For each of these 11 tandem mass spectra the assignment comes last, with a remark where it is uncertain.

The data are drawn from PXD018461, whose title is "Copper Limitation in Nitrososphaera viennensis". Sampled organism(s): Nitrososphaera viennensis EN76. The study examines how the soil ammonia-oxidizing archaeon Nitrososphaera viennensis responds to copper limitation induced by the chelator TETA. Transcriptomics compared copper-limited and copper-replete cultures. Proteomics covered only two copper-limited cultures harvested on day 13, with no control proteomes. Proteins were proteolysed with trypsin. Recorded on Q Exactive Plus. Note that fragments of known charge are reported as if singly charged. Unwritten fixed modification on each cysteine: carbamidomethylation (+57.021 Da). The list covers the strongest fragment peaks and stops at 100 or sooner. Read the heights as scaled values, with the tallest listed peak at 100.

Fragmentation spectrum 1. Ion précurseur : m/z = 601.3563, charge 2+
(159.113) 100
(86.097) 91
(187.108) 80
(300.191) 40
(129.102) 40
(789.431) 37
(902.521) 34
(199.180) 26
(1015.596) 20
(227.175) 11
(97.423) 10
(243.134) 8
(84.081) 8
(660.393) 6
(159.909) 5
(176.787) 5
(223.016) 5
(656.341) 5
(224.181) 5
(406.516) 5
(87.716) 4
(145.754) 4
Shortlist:
#1 SVLLEIESALK (0.90)
Formula: C54H96N12O18
Cleavages seen: 4 of 10
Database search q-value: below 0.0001
Protein: Putative DNA repair helicase XPD (xpd, A0A060HGS1)
Location: 18-28
Precursor neutral mass: 1200.698 Da
Fragment matches: Imm-K-NH3 (84.081) | Imm-L/I (86.097) | y1-H2O (129.102) | a2 (159.113) | b2 (187.108) | int. LL-CO (199.180) | int. LL (227.175) | int. LE (243.134) | b3 (300.191) | y6 (660.393) | y7 (789.431) | y8 (902.521) | y9 (1015.596)

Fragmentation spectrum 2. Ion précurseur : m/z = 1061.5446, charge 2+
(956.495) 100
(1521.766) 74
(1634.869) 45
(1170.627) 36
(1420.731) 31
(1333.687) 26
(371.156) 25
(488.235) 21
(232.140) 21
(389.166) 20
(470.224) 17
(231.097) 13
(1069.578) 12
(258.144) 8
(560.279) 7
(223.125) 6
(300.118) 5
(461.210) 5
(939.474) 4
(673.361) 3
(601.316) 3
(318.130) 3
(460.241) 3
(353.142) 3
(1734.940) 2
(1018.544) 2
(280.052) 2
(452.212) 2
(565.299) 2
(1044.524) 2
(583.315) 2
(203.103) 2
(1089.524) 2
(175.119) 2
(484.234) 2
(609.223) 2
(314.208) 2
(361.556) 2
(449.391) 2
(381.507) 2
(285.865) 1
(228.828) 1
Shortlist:
#1 TESAVITSYTLPWLVNDGR (0.99)
Formula: C95H148N24O31
Cleavages seen: 15 of 18
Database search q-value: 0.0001
Protein: Putative cytidylate kinase (NVIE_013860, A0A060HK11)
Location: 93-111
Precursor neutral mass: 2121.075 Da
Fragment matches: y1 (175.119) | a2 (203.103) | b2 (231.097) | y2 (232.140) | int. SAV (258.144) | b3-H2O (300.118) | int. VIT (314.208) | b3 (318.130) | b4-H2O (371.156) | b4 (389.166) | a5 (460.241) | y4 (461.210) | b5-H2O (470.224) | b5 (488.235) | y5 (560.279) | b6 (601.316) | y6 (673.361) | y8-NH3 (939.474) | y8 (956.495) | y9 (1069.578) | y10 (1170.627) | y11 (1333.687) | y12 (1420.731) | y13 (1521.766)

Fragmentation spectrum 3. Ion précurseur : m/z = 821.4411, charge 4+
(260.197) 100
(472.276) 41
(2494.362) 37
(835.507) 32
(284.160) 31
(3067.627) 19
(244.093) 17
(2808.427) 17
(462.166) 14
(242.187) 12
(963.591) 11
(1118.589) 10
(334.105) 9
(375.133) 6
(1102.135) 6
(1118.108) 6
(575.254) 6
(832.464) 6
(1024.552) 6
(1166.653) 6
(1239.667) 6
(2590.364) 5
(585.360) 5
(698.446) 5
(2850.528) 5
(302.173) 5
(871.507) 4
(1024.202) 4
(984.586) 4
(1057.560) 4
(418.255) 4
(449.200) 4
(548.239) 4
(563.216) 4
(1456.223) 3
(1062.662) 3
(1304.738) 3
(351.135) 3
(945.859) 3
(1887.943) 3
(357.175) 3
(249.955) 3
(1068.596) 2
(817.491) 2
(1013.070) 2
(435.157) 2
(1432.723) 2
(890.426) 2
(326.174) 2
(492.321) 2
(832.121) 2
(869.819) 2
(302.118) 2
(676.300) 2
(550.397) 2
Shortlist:
#1 ITSMDQIYENGLRIQESEIVKHLLPDIK (0.90)
Formula: C145H240N38O46S
Cleavages seen: 12 of 27
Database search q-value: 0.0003
Protein: Small ribosomal subunit protein uS5 (rps5p, A0A060HQ02)
Location: 29-56
Precursor neutral mass: 3281.735 Da
Fragment matches: y2-H2O (242.187) | int. DQ (244.093) | y2 (260.197) | b3-H2O (284.160) | b3 (302.173) | int. SMD (334.105) | int. DQI (357.175) | int. MDQ (375.133) | y7²⁺ (418.255) | int. TSMD (435.157) | int. SMDQ (462.166) | y4 (472.276) | b5 (548.239) | y5 (585.360) | b6 (676.300) | y6 (698.446) | y7-H2O (817.491) | y21³⁺ (832.121) | y7 (835.507) | y22³⁺ (869.819) | y8 (963.591) | y9 (1062.662) | y21 (2494.362) | y24 (2850.528)

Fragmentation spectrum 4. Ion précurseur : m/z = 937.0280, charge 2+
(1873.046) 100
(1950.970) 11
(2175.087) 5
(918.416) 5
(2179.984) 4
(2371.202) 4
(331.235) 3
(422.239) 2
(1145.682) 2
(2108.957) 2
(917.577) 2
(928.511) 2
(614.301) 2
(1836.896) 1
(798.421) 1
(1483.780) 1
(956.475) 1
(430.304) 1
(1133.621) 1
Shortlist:
#1 LNDQEKEVFNLIVALK (0.90)
Formula: C85H141N21O26
Cleavages seen: 4 of 15
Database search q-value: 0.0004
Protein: Probable translation initiation factor IF-2 (aIF-2, A0A060HQ01)
Location: 571-586
Precursor neutral mass: 1872.041 Da
Fragment matches: y3 (331.235) | y4 (430.304) | b14-H2O²⁺ (798.421) | y8 (917.577) | precursor-NH3²⁺ (928.511) | b8 (956.475) | y10 (1145.682) | precursor (1873.046)

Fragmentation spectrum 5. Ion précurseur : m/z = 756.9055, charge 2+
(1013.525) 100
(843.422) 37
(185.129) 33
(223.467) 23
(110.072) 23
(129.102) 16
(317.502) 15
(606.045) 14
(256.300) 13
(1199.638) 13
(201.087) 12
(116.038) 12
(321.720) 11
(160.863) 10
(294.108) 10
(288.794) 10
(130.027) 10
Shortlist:
#1 IAESVGITTDLHTR (0.90)
Formula: C64H109N19O23
Cleavages seen: 4 of 13
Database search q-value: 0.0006
Protein: PfkB family carbohydrate kinase (NVIE_024230, A0A060HMH5)
Location: 250-263
Precursor neutral mass: 1511.796 Da
Fragment matches: Imm-H (110.072) | b2 (185.129) | int. AE (201.087) | y7 (843.422) | y9 (1013.525) | y11 (1199.638)

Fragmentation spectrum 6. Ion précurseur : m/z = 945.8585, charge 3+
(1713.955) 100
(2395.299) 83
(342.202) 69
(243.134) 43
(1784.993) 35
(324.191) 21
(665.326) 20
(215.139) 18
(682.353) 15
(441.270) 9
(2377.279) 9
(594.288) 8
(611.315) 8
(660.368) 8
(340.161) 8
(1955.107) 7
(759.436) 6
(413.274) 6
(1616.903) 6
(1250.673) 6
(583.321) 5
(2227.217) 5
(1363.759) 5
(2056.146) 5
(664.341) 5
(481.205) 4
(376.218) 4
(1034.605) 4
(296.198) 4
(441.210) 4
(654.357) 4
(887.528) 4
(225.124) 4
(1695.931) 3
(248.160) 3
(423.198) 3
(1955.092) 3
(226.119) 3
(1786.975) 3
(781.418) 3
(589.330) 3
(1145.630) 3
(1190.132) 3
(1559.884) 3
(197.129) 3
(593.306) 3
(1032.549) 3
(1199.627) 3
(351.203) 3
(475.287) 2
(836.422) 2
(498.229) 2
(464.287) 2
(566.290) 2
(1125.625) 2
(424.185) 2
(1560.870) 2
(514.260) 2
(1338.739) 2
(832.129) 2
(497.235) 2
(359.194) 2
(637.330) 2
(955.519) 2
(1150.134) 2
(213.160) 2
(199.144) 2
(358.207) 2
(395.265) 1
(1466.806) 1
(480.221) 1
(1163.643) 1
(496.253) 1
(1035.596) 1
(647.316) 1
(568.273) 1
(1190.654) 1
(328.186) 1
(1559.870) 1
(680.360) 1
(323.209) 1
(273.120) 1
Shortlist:
#1 EIVVPAGNTGIAPGPVLSEFKVANVQTK (0.99)
Formula: C128H211N33O39
Cleavages seen: 21 of 27
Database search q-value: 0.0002
Protein: Large ribosomal subunit protein uL10 (rpl10p, A0A060HH77)
Location: 126-153
Precursor neutral mass: 2834.554 Da
Fragment matches: int. VP (197.129) | int. VV (199.144) | int. IV (213.160) | a2 (215.139) | b2-H2O (225.124) | int. PAG (226.119) | b2 (243.134) | y2 (248.160) | int. GNT (273.120) | int. VVP (296.198) | b3-H2O (324.191) | int. PAGN (340.161) | b3 (342.202) | int. PGPV (351.203) | y3-H2O (358.207) | y3-NH3 (359.194) | y3 (376.218) | a4 (413.274) | int. PAGNT (441.210) | b4 (441.270) | int. PGPVL (464.287) | y4 (475.287) | int. PAGNTG (498.229) | y5 (589.330) | y6 (660.368) | y7 (759.436) | y25³⁺ (832.129) | y8 (887.528) | y9 (1034.605) | y10-H2O (1145.630) | y10 (1163.643) | y11 (1250.673) | y12 (1363.759) | y14 (1559.884) | y15 (1616.903) | y16-H2O (1695.931) | y16 (1713.955) | y17 (1784.993) | y19 (1955.092) | y20 (2056.146) | y22 (2227.217) | y24-H2O (2377.279) | y24 (2395.299)

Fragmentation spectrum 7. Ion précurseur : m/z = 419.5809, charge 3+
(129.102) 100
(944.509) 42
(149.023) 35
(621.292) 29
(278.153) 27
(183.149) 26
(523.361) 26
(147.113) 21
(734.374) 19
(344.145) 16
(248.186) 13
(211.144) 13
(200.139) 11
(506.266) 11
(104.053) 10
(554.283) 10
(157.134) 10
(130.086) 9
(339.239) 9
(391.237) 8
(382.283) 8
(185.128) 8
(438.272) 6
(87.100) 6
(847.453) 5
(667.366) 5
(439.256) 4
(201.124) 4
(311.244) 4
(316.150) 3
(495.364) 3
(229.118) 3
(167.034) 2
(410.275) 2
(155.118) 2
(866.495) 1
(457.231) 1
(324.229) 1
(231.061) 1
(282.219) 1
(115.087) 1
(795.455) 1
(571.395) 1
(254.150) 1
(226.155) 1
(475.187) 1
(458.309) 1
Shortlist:
#1 LAKPIIDDIMK (0.99)
Formula: C57H101N13O16S
Cleavages seen: 9 of 10
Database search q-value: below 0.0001
Protein: Nitrogen regulatory protein P-II (NVIE_014570, A0A060HJJ5)
Location: 71-81
Precursor neutral mass: 1255.721 Da
Fragment matches: Imm-M (104.053) | y1-H2O (129.102) | y1-NH3 (130.086) | y1 (147.113) | a2 (157.134) | int. PI-CO (183.149) | b2 (185.128) | int. AK (200.139) | int. ID-CO (201.124) | int. PI (211.144) | int. KP (226.155) | int. ID (229.118) | int. DD (231.061) | y2 (278.153) | int. PII (324.229) | int. KPI (339.239) | int. IDD (344.145) | a4 (382.283) | y3 (391.237) | b4 (410.275) | int. PIID (439.256) | int. IIDD (457.231) | int. DDIM (475.187) | a5 (495.364) | y4 (506.266) | b5 (523.361) | int. PIIDD (554.283) | y5 (621.292) | int. PIIDDI (667.366) | y6 (734.374) | y7 (847.453) | b8 (866.495) | y8 (944.509)

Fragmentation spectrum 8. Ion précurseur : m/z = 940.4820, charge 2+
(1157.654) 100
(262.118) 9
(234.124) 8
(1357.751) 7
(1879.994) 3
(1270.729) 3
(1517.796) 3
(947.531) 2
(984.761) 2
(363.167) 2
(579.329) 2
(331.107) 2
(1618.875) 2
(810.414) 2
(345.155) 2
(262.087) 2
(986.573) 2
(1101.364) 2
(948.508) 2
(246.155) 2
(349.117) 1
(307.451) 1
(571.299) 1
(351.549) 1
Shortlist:
#1 NFTCSLPITTEKELAR (0.90)
Formula: C81H134N22O27S
Cleavages seen: 7 of 15
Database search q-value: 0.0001
Protein: Spermatogenesis-associated protein 20-like TRX domain-containing protein (NVIE_010510, A0A060HIB3)
Location: 602-617
Precursor neutral mass: 1878.949 Da
Fragment matches: a2 (234.124) | y2 (246.155) | int. TC (262.087) | b2 (262.118) | int. TCS-H2O (331.107) | b3-H2O (345.155) | int. TCS (349.117) | b3 (363.167) | y10²⁺ (579.329) | y8 (947.531) | y10 (1157.654) | y11 (1270.729) | y12 (1357.751) | y13 (1517.796) | y14 (1618.875)

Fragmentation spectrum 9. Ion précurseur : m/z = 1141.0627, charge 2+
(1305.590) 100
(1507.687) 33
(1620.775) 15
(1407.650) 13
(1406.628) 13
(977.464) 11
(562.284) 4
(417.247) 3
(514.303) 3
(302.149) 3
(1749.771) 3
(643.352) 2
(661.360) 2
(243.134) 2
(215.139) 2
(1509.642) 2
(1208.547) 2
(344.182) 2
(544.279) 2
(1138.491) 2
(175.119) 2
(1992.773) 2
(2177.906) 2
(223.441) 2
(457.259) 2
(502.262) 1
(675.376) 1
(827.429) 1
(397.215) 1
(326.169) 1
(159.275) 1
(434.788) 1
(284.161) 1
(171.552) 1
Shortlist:
#1 VAFTLELTTPACPFNSDIER (0.90)
Formula: C101H157N25O33S
Cleavages seen: 8 of 19
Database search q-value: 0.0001
Protein: Iron-sulfur cluster carrier protein (NVIE_003770, A0A060HCV6)
Location: 39-58
Precursor neutral mass: 2280.111 Da
Fragment matches: y1 (175.119) | int. TL (215.139) | int. LE (243.134) | int. TLE-H2O (326.169) | int. TLE (344.182) | y3 (417.247) | b5-H2O (514.303) | b6-H2O (643.352) | b6 (661.360) | y8 (977.464) | y10 (1208.547) | y11 (1305.590) | y12 (1406.628) | y13 (1507.687) | y14 (1620.775)

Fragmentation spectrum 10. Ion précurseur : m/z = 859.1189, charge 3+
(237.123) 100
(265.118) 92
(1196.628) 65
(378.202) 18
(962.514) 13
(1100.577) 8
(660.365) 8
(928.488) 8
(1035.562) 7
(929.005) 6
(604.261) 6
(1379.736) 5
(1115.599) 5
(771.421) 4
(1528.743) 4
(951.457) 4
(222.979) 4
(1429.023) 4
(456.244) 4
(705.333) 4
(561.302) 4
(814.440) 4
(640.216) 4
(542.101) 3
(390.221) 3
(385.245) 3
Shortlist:
#1 TYIENVLDGKFVPHGTHGINHVK (0.90)
Formula: C117H179N33O33
Cleavages seen: 5 of 22
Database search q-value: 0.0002
Protein: Uncharacterized protein (NVIE_004270, A0A060HN22)
Location: 293-315
Precursor neutral mass: 2574.335 Da
Fragment matches: a2 (237.123) | b2 (265.118) | b3 (378.202) | int. IENV (456.244) | b5-NH3 (604.261) | y15²⁺ (814.440) | y9 (962.514) | y11 (1196.628)

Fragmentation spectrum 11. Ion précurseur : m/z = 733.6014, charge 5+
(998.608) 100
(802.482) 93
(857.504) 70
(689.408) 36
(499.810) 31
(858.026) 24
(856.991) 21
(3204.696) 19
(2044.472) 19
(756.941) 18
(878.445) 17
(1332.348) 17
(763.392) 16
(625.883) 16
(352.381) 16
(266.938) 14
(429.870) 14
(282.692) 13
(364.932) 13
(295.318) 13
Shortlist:
#1 KTPHIADMRPGGTYVMLDLDKIGGVPVIMNALLK (0.60)
Precursor neutral mass: 3662.971 Da
Fragment matches: y9²⁺ (499.810) | y6 (689.408) | b14²⁺ (763.392) | y7 (802.482) | b16²⁺ (878.445) | y9 (998.608)